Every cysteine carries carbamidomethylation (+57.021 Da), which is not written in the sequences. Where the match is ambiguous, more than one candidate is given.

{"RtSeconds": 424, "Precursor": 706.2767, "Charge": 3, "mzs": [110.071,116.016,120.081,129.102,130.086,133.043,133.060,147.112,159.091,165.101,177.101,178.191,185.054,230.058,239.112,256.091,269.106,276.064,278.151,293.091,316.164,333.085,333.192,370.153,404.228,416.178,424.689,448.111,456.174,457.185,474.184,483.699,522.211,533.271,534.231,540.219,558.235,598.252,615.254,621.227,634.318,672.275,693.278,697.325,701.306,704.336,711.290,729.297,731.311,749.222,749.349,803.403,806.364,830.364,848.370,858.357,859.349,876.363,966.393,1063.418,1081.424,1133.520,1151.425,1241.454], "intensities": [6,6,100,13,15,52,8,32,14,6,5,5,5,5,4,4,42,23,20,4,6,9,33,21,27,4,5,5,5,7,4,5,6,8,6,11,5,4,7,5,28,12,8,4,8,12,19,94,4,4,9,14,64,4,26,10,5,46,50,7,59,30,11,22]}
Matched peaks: {"Imm-F": 120.08, "b8": 729.30, "y7": 806.36, "y9": 1081.42, "Imm-C(cam)": 133.04, "y8": 966.39, "b9": 876.36, "b2": 269.11, "y2": 333.19, "y1": 147.11, "y5": 634.32, "y3": 404.23, "a9": 848.37, "CD internal": 276.06, "y10": 1241.45, "b3": 370.15, "b8-H2O": 711.29, "y1-NH3": 130.09, "Imm-W": 159.09, "y1-H2O": 129.10, "b7": 672.28, "b5-H2O": 540.22, "b11": 1151.43, "b9-H2O": 858.36, "y6": 749.35, "DCG internal": 333.09, "y4": 533.27, "a8": 701.31, "y9-H2O": 1063.42, "b6": 615.25, "b4": 457.19, "Imm-H": 110.07, "y2-NH3": 316.16, "b5": 558.24, "y8++": 483.70, "y10++": 621.23, "DCGD internal": 448.11, "HT internal": 239.11}
Leading candidate: MHTSTGGGFCDCGDTEAWK [0.99]
PTMs: only the fixed ones
Molecular formula: C86H125N25O32S3
Precursor error: -0.1 ppm
Share of listed intensity explained: 83%
Bonds covered: 17 of 18
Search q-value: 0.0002
Order not shown by the fragments: M1-H2

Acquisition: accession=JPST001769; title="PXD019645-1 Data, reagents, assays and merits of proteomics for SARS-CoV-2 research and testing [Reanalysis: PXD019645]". Enzymatic digestion was performed using trypsin. The mass spectrometer was Orbitrap Fusion Lumos.